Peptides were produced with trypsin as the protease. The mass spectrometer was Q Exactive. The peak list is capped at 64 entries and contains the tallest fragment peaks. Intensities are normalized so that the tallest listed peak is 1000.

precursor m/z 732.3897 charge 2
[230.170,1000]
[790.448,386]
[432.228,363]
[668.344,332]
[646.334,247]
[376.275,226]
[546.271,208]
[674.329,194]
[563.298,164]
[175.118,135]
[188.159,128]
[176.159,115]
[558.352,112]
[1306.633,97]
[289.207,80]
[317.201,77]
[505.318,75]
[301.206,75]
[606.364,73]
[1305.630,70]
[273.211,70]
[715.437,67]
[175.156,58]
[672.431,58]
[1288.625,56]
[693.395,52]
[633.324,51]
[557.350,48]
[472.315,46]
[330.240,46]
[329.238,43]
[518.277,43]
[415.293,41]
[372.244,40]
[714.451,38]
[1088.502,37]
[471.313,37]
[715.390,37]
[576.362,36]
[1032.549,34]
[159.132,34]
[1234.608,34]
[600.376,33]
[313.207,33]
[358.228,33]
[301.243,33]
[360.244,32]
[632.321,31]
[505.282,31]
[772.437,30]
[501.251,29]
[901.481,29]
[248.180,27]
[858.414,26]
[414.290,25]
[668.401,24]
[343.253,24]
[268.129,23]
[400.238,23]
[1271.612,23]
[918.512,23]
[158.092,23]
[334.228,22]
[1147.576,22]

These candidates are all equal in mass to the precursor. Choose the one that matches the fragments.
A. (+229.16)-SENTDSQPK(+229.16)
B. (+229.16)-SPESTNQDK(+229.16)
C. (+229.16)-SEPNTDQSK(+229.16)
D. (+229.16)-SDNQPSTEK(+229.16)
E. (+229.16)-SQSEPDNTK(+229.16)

D, (+229.16)-SDNQPSTEK(+229.16). b and y ions that find a matching peak: 4 for A, 4 for B, 4 for C, 14 for D and 4 for E.

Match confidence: very strong
Matched peaks:
376.275	y1
505.318	y2
606.364	y3
693.395	y4
790.448	y5
918.512	y6
1032.549	y7
1147.576	y8
317.201	b1
432.228	b2
546.271	b3
674.329	b4
858.414	b6
1088.502	b8
772.437	y5-H2O
901.481	y6-NH3
289.207	a1
518.277	a3
646.334	a4
230.170	cleaved tag